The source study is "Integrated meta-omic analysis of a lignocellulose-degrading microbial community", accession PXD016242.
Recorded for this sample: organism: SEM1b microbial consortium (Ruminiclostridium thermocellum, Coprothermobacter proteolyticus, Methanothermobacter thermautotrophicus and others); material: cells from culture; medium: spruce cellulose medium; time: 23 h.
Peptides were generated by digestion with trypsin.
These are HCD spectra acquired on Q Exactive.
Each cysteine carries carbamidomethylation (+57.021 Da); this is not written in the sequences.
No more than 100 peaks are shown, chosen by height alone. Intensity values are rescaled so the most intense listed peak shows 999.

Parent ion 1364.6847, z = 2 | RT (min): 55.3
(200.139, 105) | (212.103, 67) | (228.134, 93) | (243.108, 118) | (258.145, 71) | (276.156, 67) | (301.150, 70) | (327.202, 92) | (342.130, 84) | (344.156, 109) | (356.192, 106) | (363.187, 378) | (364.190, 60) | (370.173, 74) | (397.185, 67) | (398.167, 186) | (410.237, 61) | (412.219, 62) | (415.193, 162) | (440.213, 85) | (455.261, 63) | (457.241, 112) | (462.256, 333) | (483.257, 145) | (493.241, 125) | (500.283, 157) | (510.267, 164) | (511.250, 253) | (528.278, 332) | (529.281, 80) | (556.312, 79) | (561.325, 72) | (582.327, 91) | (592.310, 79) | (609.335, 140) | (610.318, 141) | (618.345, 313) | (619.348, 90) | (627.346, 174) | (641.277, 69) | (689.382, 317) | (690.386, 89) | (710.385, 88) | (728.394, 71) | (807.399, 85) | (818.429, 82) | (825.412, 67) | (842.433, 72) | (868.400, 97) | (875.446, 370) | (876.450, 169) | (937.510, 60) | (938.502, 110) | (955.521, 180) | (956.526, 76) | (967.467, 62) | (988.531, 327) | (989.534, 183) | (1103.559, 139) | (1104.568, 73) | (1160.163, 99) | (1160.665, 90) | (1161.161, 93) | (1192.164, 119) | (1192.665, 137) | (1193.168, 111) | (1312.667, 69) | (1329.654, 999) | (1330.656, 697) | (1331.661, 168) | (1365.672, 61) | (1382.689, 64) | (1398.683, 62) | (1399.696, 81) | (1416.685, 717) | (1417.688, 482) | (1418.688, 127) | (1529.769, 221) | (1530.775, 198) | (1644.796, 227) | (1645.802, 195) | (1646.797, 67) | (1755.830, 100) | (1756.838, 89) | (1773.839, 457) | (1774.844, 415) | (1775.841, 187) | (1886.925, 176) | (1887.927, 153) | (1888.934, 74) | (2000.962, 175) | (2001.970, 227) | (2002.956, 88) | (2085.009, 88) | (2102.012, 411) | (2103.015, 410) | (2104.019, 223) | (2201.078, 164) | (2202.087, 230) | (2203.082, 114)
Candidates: {"ATGANIVTNIEDLSPEDLGEAGVVSEK": 0.99}
Precursor error: +3.6 ppm
Backbone bonds with an ion: 21 of 26
Residues whose order the peaks leave open: A1-A4, P15-E16, E26-K27
Interpreted peaks: {"200.139": "internal NI-CO", "212.103": "b3-H2O", "228.134": "internal NI", "243.108": "internal GAN", "258.145": "y2-H2O", "276.156": "y2", "301.150": "b4", "327.202": "internal NIV", "342.130": "internal PED", "344.156": "internal TGAN", "356.192": "internal GANI", "363.187": "y3", "364.190": "y3 13C", "397.185": "b5-H2O", "398.167": "b5-NH3", "415.193": "b5", "462.256": "y4", "500.283": "a6", "510.267": "b6-H2O", "511.250": "b6-NH3", "528.278": "b6", "529.281": "b6 13C", "561.325": "y5", "609.335": "b7-H2O", "610.318": "b7-NH3", "618.345": "y6", "619.348": "y6 13C", "627.346": "b7", "641.277": "internal PEDLGE", "689.382": "y7", "690.386": "y7 13C", "710.385": "b8-H2O", "728.394": "b8", "818.429": "y8", "825.412": "b9-NH3", "842.433": "b9", "875.446": "y9", "876.450": "y9 13C", "937.510": "b10-H2O", "938.502": "b10-NH3", "955.521": "b10", "956.526": "b10 13C", "988.531": "y10", "989.534": "y10 13C", "1103.559": "y11", "1104.568": "y11 13C", "1312.667": "b13", "1329.654": "y13", "1330.656": "y13 13C", "1331.661": "y13 13C2", "1382.689": "b14-NH3", "1398.683": "y14-H2O", "1399.696": "b14", "1416.685": "y14", "1417.688": "y14 13C", "1418.688": "y14 13C2", "1529.769": "y15", "1530.775": "y15 13C", "1644.796": "y16", "1645.802": "y16 13C", "1646.797": "y16 13C2", "1755.830": "y17-H2O", "1756.838": "y17-H2O 13C", "1773.839": "y17", "1774.844": "y17 13C", "1775.841": "y17 13C2", "1886.925": "y18", "1887.927": "y18 13C", "1888.934": "y18 13C2", "2000.962": "y19", "2001.970": "y19 13C", "2002.956": "y19 13C2", "2102.012": "y20", "2103.015": "y20 13C", "2104.019": "y20 13C2", "2201.078": "y21", "2202.087": "y21 13C", "2203.082": "y21 13C2"}